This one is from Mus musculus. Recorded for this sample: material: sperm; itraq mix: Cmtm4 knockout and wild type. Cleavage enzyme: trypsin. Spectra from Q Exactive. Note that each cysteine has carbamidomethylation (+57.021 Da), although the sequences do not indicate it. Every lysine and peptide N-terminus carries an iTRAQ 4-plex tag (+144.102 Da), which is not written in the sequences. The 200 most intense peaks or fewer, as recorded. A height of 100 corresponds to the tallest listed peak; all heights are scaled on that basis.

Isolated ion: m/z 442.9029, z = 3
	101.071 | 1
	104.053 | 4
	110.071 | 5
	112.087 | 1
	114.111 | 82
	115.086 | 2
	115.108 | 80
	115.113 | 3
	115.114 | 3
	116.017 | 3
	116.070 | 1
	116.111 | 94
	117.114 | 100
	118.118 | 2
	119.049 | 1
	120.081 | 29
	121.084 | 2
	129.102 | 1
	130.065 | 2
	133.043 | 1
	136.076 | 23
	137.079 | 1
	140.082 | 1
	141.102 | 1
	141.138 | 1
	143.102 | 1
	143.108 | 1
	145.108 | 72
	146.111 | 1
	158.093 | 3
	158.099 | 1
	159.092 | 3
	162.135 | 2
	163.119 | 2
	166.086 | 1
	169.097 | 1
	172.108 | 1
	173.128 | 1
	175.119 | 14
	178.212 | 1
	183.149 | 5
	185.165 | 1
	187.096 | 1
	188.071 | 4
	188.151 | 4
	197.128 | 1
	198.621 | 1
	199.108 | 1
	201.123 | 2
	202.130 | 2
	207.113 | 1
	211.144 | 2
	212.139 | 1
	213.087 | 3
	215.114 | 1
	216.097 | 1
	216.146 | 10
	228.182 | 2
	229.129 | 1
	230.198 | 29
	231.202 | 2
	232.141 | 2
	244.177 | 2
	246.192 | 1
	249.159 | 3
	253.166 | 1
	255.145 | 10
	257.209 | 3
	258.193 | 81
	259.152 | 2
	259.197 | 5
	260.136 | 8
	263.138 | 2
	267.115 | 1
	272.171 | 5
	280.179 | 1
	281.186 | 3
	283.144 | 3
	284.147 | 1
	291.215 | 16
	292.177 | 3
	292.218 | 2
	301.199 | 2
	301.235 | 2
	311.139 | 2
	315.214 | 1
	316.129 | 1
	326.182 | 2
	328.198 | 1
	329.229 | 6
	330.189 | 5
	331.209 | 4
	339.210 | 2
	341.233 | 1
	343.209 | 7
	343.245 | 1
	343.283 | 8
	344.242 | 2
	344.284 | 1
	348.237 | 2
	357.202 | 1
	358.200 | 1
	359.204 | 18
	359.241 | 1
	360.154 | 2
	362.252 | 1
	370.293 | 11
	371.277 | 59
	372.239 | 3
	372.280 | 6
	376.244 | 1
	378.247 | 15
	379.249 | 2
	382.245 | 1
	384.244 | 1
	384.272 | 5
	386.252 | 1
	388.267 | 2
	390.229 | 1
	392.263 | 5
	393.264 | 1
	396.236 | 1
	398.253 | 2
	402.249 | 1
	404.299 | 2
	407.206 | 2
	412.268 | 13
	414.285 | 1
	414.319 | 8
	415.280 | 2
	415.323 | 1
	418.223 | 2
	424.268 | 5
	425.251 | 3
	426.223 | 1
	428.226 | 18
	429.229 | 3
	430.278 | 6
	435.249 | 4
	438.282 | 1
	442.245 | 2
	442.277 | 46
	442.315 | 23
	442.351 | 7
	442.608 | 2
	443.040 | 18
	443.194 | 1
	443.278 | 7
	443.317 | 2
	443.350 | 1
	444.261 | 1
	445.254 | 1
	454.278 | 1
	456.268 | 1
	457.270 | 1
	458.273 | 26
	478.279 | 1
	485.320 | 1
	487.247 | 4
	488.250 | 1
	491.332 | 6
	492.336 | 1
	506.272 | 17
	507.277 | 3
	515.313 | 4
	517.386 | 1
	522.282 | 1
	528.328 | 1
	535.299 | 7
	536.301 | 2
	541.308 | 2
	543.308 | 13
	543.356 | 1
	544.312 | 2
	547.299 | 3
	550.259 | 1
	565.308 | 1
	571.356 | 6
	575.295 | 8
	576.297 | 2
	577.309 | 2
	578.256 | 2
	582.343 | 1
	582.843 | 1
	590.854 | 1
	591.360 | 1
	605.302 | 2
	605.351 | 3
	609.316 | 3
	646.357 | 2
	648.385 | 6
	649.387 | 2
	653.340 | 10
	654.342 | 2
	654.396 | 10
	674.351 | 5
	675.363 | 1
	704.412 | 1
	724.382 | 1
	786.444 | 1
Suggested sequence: APDFVFYAPR
Confidence: 0.99
Elemental formula: C62[13C]3H91N14[15N]O15; Theoretical neutral mass: 1325.6890 Da; Precursor error: -1.6 ppm; Explained intensity: 46%; Cleavages seen: 8 of 9; Stretches of unproven order: P2-D3
Interpreted peaks:
175.119: y1
272.171: y2
343.209: y3
172.108: y3 2+
506.272: y4
653.340: y5
216.146: b1
428.226: b3
575.295: b4
158.093: y1-NH3
255.145: y2-NH3
326.182: y3-NH3
188.151: a1
547.299: a4
360.154: internal-PDF
112.087: immonium R-NH3
120.081: immonium F
136.076: immonium Y
145.108: intact tag
114.111: reporter ion
115.108: reporter ion
115.113: reporter ion
115.114: reporter ion
116.111: reporter ion
117.114: reporter ion
118.118: reporter ion isotope
121.084: immonium F isotope
137.079: immonium Y isotope
146.111: intact tag isotope
429.229: b3 isotope
507.277: y4 isotope
576.297: b4 isotope
654.342: y5 isotope